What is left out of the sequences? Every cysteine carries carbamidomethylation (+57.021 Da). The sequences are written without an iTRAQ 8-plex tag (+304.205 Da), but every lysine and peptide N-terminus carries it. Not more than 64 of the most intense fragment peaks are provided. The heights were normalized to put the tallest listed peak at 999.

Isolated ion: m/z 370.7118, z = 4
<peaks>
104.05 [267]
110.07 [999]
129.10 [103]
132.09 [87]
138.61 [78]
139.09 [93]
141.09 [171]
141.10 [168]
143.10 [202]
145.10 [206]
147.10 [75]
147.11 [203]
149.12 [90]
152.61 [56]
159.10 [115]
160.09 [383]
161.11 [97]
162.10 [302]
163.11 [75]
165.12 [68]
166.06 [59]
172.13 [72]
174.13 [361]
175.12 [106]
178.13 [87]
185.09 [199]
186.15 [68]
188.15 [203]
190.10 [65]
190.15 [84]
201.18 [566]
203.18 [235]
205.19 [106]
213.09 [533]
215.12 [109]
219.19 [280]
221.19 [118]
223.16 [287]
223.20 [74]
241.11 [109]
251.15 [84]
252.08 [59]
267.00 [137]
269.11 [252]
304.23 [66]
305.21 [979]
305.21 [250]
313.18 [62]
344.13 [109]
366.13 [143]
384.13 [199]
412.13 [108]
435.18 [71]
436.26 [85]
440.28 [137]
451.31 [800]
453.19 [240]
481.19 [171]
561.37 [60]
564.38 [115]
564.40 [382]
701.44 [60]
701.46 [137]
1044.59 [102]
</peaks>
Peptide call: MPDMHIK, 95%
Error: -1.2 ppm
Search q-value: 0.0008
From protein: AHNAK nucleoprotein (Ahnak, E9Q616)
Position in protein: 4227-4233
Stretches of unproven order: P2-M4
Explained peaks: {"immonium M": 104.05, "immonium H": 110.07, "whole tag": 305.21, "int(PDM)": 344.13, "int(DMH)": 384.13, "b1": 436.26, "y1": 451.31, "int(PDMH)": 481.19, "y2": 564.40, "y3": 701.46, "y6": 1044.59}

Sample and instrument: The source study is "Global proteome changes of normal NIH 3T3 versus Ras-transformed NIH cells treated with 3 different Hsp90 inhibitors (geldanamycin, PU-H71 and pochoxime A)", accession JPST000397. The material is from Mus musculus. Recorded for this sample: material: cultured fibroblast cells; time: 24 h treatment; medium: DMEM with 10% fetal bovine serum; mixed in run: normal NIH-3T3 and Ras-transformed NIH-3T3 cells treated with vehicle (DMSO), geldanamycin, PU-H71 or pochoxime A. Digestion was done with trypsin. Instrument used: TripleTOF 5600.